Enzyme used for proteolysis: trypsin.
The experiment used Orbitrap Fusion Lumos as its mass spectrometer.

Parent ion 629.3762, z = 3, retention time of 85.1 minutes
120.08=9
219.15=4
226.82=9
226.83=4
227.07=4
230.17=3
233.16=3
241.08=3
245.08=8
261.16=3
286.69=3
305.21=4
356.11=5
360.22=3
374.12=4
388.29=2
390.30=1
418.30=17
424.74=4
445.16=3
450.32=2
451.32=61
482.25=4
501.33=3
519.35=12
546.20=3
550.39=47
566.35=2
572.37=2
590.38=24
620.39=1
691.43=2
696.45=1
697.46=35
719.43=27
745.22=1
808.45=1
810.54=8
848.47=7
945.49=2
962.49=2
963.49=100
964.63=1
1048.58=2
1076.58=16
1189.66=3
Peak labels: 451.32 y1+; 550.39 y2+; 697.46 y3+; 810.54 y4+; 418.30 b1+; 519.35 b2+; 590.38 b3+; 719.43 b4+; 848.47 b5+; 963.49 b6+; 1076.58 b7+; 1189.66 b8+; 501.33 b2-H2O+; 572.37 b3-H2O+; 945.49 b6-H2O+; 390.30 a1+; 691.43 a4+; 1048.58 a7+; 227.07 ED-H2O internal; 233.16 LF-CO internal; 245.08 ED internal; 261.16 LF internal; 356.11 EED-H2O internal; 374.12 EED internal; 445.16 AEED internal; 120.08 immonium F; 305.21 tag ion
Peptide candidates:
- (+304.21)-ITAEEDILFVK(+304.21): very likely, 85%
- (+304.21)-LTAEEDILFVK(+304.21): long shot, 10%
Chemical formula: C75[13C]14H146N14[15N]4O25
Monoisotopic mass: 1885.1058 Da
Error: +0.5 ppm
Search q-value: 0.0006
Species: Bdellovibrio bacteriovorus
Observed mass: 1885.107 Da
Order not fixed by the main ion series: none